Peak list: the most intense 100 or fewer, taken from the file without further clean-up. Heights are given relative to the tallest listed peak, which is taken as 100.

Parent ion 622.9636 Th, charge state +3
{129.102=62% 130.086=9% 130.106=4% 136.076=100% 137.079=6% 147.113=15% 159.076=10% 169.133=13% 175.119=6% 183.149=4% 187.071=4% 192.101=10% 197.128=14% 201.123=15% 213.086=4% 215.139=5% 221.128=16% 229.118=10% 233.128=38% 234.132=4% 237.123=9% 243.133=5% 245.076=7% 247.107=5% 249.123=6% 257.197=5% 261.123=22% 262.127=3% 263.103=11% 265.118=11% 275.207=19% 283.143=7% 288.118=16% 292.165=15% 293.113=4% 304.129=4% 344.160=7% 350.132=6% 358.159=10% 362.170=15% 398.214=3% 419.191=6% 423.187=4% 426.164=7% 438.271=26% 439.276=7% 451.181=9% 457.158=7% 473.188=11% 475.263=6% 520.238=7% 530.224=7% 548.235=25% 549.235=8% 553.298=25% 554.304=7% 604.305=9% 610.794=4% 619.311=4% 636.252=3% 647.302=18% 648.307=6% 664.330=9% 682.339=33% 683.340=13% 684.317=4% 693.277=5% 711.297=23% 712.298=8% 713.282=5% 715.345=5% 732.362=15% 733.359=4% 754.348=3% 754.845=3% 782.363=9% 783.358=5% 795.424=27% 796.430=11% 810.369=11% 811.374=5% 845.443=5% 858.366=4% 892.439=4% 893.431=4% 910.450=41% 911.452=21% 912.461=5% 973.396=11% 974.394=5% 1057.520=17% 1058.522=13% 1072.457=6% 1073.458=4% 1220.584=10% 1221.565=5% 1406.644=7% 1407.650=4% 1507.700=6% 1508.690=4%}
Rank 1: VPYTGEYFDLEDYKK (0.99)
Backbone bonds with an ion: 12 of 14 | From protein: Inactive deaminase YJL070C (YJL070C, P40361) | Species: Saccharomyces cerevisiae | Neutral mass: 1865.869 Da
Annotation:
  147.113 y1
  275.207 y2
  438.271 y3
  553.298 y4
  682.339 y5
  795.424 y6
  398.214 y6 2+
  910.450 y7
  1057.520 y8
  1220.584 y9
  610.794 y9 2+
  1406.644 y11
  1507.700 y12
  754.348 y12 2+
  197.128 b2
  647.302 b6
  810.369 b7
  1072.457 b9
  129.102 y1-H2O
  130.086 y1-NH3
  257.197 y2-H2O
  664.330 y5-H2O
  892.439 y7-H2O
  893.431 y7-NH3
  169.133 a2
  619.311 a6
  159.076 int TG
  187.071 int GE
  201.123 int DL-CO
  215.139 int LE-CO
  229.118 int DL
  233.128 int PY-CO
  237.123 int YT-CO
  243.133 int LE
  245.076 int ED
  247.107 int YT-H2O
  261.123 int PY
  263.103 int FD
  265.118 int YT
  288.118 int TGE
  292.165 int YK
  293.113 int EY
  344.160 int PYT-H2O
  350.132 int GEY
  358.159 int DLE
  362.170 int PYT
  419.191 int PYTG
  426.164 int YFD
  451.181 int YTGE
  473.188 int DLED
  548.235 int PYTGE
  711.297 int PYTGEY
  136.076 immonium Y
  130.106 y1-H2O 13C
  137.079 immonium Y 13C
  234.132 int PY-CO 13C
  262.127 int PY 13C
  439.276 y3 13C
  549.235 int PYTGE 13C
  554.304 y4 13C
  648.307 b6 13C
  683.340 y5 13C
  712.298 int PYTGEY 13C
  754.845 y12 2+ 13C
  796.430 y6 13C
  811.374 b7 13C
  911.452 y7 13C
  912.461 y7 13C2
  1058.522 y8 13C
  1073.458 b9 13C
  1407.650 y11 13C

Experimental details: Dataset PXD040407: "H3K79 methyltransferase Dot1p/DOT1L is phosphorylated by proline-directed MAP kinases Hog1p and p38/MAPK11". Organism: Saccharomyces cerevisiae. The digesting enzyme was trypsin. Instrument of acquisition: Q Exactive HF.